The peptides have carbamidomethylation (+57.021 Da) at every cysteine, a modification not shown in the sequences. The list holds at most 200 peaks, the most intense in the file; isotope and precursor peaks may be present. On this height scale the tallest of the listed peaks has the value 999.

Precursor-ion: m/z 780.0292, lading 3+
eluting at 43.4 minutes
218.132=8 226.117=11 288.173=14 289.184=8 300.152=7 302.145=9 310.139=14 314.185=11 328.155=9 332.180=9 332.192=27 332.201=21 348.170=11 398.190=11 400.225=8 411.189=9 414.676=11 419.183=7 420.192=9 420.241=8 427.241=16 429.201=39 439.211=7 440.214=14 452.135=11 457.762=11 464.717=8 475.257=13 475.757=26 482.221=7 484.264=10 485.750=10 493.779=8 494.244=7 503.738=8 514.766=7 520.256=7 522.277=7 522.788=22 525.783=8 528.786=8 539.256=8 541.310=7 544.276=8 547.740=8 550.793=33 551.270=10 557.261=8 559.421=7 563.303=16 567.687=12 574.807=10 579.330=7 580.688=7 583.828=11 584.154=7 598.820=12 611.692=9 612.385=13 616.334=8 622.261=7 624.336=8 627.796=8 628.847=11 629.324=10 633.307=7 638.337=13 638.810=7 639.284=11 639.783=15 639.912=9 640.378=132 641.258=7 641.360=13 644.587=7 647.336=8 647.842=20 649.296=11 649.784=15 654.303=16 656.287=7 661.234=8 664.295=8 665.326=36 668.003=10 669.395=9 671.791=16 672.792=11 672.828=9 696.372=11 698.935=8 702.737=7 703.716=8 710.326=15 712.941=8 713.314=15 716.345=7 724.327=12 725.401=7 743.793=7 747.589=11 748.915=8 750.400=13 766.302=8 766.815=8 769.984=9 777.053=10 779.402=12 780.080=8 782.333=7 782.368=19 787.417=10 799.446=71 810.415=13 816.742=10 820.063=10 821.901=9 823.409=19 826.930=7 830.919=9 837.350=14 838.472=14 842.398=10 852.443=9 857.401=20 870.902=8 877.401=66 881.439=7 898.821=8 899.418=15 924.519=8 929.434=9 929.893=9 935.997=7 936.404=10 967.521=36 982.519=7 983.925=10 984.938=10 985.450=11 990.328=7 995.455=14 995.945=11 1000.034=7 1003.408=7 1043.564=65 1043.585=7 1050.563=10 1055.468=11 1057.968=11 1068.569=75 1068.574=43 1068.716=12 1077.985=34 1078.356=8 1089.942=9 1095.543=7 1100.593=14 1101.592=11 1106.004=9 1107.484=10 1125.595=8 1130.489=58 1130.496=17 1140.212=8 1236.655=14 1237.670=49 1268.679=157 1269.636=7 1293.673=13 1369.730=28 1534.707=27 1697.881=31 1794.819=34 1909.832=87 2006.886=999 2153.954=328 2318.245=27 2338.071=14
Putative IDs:
- AIFPN[Deamidated]GGFVHFASDPDFVEDR (30%)
- anything else (70%)
Assignments:
ion	m/z
y_18+	2006.886
y_19+	2153.954
y_17+	1909.832
y_7+	877.401
y_5+	665.326
y_16+	1794.819
b_3+	332.201
p+	2338.071
b_3-H2O+	314.185
y_11++	649.296
b_5+	544.276
y_7++	439.211
y_3+	419.183

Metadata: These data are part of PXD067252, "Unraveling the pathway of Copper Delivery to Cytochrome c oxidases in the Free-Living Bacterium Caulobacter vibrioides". In terms of species, the sample is from Caulobacter vibrioides NA1000. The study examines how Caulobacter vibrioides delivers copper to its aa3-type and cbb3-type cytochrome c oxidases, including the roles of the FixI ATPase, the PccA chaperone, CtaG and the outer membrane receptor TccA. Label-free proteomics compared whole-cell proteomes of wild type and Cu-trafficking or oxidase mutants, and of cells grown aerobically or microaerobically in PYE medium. Sample conditions: strain: NA1000; material: whole cells. Digestion: trypsin. MS/MS acquired on timsTOF Pro.